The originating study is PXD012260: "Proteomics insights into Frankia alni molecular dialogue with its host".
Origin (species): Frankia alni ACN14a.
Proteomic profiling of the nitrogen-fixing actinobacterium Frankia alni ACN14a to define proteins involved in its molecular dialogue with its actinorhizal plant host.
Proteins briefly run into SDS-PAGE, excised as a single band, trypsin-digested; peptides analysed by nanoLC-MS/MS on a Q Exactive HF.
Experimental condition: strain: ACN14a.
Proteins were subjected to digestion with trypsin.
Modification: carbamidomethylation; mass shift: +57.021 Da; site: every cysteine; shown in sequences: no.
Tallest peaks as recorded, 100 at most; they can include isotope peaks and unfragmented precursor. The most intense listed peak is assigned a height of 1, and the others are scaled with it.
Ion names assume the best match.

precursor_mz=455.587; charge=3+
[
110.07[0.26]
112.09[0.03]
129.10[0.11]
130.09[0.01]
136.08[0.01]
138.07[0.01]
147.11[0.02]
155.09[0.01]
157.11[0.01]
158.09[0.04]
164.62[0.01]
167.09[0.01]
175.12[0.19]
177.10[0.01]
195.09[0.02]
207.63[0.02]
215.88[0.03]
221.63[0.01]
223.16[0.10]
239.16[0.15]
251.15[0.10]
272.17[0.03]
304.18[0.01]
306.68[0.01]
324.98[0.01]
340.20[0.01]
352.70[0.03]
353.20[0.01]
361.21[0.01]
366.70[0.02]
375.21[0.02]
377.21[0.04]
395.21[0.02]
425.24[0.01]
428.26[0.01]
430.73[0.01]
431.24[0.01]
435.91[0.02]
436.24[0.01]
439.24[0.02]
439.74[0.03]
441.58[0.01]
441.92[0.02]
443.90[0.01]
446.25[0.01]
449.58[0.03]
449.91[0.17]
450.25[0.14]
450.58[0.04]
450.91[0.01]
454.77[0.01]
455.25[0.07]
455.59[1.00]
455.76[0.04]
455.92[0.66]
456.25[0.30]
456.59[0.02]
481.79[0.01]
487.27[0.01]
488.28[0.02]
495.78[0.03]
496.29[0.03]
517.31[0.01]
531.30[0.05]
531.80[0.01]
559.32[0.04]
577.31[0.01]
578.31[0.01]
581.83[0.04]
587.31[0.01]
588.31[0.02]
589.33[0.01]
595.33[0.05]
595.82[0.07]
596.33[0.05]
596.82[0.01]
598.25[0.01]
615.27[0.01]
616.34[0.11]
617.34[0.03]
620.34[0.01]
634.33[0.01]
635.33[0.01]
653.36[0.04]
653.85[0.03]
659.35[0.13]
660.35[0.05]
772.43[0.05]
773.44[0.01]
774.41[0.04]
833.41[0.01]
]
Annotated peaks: y_1+ +R at 175.12; y_4+ +LAE at 488.28; y_5+ +A at 559.32; y_6+ +G at 616.34; y_7++ +H at 377.21; b_2++ +RR at 157.11; b_3++ +E at 221.63; b_5++ +IG at 306.68; b_6++ +H at 375.21; b_8++ +GA at 439.24; b_9++ +L at 495.78; b_10++ +A at 531.30; b_11++ +E at 595.82; y_1-NH3+ at 158.09; y_11-NH3++ at 596.33; b_5-NH3+ at 595.33; b_6-NH3++ at 366.70; b_7-NH3++ at 395.21; b_8-NH3++ at 430.73; b_9-NH3++ at 487.27; b_11-NH3++ at 587.31; p-H2O+++ at 449.58; p-NH3+++ at 449.91; p+++ at 455.59; int(GH-CO) at 167.09; int(GH) at 195.09; int(REIG) at 456.25; imm(H) at 110.07; imm(R-NH3) at 112.09; p-NH3+++ iso1 at 450.25; p-NH3+++ iso2 at 450.58; p+++ iso1 at 455.92; b_9++ iso1 at 496.29; b_10++ iso1 at 531.80; y_6+ iso1 at 617.34
Likeliest peptide: RREIGHGALAER, 99%
Modified residues: none
Monoisotopic mass: 1363.7433 Da
Intensity explained: 70%
Source protein: Polyribonucleotide nucleotidyltransferase (pnp, Q0RDT1)
Protein's organism: Frankia alni
Measured neutral mass: 1363.739 Da
Order not fixed by the main ion series: I4-G5